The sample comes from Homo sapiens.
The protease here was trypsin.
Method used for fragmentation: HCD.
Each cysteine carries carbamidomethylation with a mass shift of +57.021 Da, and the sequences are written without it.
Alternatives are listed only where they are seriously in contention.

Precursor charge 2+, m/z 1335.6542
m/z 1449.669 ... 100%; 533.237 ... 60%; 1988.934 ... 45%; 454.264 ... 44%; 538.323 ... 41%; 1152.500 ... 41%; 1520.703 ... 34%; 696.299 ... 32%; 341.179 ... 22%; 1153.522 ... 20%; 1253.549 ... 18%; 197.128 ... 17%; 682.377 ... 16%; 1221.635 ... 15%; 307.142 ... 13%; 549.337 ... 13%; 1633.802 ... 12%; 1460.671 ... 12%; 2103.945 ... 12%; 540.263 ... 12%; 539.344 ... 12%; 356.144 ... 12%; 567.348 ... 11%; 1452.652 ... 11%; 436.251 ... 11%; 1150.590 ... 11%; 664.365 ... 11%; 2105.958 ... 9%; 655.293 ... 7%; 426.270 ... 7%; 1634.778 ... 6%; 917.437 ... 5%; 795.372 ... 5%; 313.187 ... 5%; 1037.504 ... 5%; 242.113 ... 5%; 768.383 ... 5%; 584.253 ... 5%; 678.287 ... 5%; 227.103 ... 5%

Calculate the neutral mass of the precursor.
Subtract 1.00728 from the m/z and multiply the result by 2: 2669.294 Da.

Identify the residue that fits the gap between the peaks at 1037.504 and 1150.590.
Subtraction gives 113.086, which matches the residue mass of leucine or isoleucine (L/I) (113.084).

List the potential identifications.
GSPVLLDPEELAPVTPMEVYPECK
Certainty: confident

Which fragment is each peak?
197.128 [int. PV]; 227.103 [int. PE]; 242.113 [b3]; 307.142 [y2]; 313.187 [a4]; 341.179 [b4]; 356.144 [int. PEE]; 426.270 [a5]; 436.251 [b5-H2O]; 454.264 [b5]; 533.237 [y4]; 538.323 [int. PVLLD]; 540.263 [int. PEELA]; 549.337 [b6-H2O]; 567.348 [b6]; 664.365 [b7-H2O]; 678.287 [y5-H2O]; 682.377 [b7]; 696.299 [y5]; 795.372 [y6]; 1037.504 [b10]; 1150.590 [b11]; 1152.500 [y9]; 1221.635 [b12]; 1253.549 [y10]; 1449.669 [y12]; 1520.703 [y13]; 1633.802 [y14]; 1988.934 [y17]; 2103.945 [y18]

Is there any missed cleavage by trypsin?
No missed cleavages.